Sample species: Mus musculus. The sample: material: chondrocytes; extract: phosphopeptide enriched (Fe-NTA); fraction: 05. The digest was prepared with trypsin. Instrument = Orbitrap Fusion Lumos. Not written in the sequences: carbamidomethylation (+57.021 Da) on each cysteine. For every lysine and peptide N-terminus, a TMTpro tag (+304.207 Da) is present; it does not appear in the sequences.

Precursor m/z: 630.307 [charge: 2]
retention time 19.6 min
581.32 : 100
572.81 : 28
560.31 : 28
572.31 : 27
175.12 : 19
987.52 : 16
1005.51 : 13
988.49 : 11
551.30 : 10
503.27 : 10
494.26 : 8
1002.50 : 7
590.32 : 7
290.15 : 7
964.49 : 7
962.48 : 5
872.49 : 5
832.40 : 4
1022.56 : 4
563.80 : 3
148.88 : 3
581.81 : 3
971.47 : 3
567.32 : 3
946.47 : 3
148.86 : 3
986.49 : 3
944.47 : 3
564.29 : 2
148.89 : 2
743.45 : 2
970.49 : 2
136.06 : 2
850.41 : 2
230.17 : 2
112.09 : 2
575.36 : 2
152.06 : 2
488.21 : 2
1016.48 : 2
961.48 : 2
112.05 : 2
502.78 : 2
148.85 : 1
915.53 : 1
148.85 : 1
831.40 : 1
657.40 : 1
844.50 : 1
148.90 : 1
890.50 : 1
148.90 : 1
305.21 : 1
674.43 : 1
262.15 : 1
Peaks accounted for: y1 175.12 | y2 290.15 | b2 575.36 | b3 674.43 | y4-H3PO4 488.21 | b3-NH3 657.40 | b4-H3PO4 743.45 | b5-H3PO4 872.49 | b6-H3PO4 987.52 | b6-H3PO4(2+) 494.26 | parent-H3PO4(2+) 581.32 | immonium R-NH3 112.09 | cleaved tag 305.21
Proposed peptide: NRVS(ph)EDR
Estimated confidence: confident
Modified residues: phosphorylation on S4; Theoretical neutral mass: 1258.5992 Da; Share of listed intensity explained: 43%; Backbone bonds with an ion: 4 of 6; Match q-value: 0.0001; Protein match: Probable ATP-dependent RNA helicase DDX20 (Ddx20, Q9JJY4); Residues: 634-640; Stretches of unproven order: N1-R2, S4-E5